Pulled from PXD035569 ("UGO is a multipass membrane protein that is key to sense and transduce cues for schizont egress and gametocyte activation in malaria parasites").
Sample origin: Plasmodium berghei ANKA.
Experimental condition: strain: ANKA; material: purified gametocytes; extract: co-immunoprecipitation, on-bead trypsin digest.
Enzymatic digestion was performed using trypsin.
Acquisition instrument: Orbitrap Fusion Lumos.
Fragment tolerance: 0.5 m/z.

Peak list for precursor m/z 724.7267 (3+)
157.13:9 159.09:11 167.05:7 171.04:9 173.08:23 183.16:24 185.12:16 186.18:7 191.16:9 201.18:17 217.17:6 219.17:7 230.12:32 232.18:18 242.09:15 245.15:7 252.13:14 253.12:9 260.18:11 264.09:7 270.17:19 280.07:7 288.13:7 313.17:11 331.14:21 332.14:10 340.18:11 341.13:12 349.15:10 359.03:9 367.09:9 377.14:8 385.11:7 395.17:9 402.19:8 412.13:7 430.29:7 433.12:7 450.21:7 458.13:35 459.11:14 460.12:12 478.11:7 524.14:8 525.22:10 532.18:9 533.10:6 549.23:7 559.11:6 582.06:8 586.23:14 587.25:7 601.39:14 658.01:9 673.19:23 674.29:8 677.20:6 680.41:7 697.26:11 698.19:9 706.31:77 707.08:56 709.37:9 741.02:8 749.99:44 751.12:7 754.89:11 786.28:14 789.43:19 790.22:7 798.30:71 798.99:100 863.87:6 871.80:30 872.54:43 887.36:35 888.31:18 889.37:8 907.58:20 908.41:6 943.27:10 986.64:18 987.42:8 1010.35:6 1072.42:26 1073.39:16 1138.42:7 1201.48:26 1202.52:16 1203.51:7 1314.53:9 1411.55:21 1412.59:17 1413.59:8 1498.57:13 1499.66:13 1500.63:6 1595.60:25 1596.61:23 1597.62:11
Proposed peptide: VTSAAFPSPIEK(cam)TISKPEGR, 80%; else VTSAAFPSPIE(cam)KTISKPEGR, 10%
The peaks do not settle the modification site.
Observed mass: 2171.158 Da
Explained peaks, taking the likeliest candidate: 288.13 = b3, 341.13 = b4-H2O, 359.03 = b4, 412.13 = b5-H2O, 458.13 = y4, 459.11 = y4 13C, 549.23 = a6, 559.11 = b6-H2O, 586.23 = y5, 587.25 = y5 13C, 601.39 = y10++, 658.01 = y11++ or y18+++, 673.19 = y6, 697.26 = y12-H2O++, 706.31 = y12++, 749.99 = y13++, 786.28 = y7, 789.43 = y14-H2O++, 798.30 = y14++, 871.80 = y15++, 887.36 = y8, 888.31 = y8 13C, 907.58 = y16++, 986.64 = y18++, 1072.42 = y9, 1073.39 = y9 13C, 1201.48 = y10, 1202.52 = y10 13C, 1314.53 = y11, 1411.55 = y12, 1412.59 = y12 13C, 1498.57 = y13, 1499.66 = b14, 1500.63 = b14 13C, 1595.60 = y14, 1596.61 = y14 13C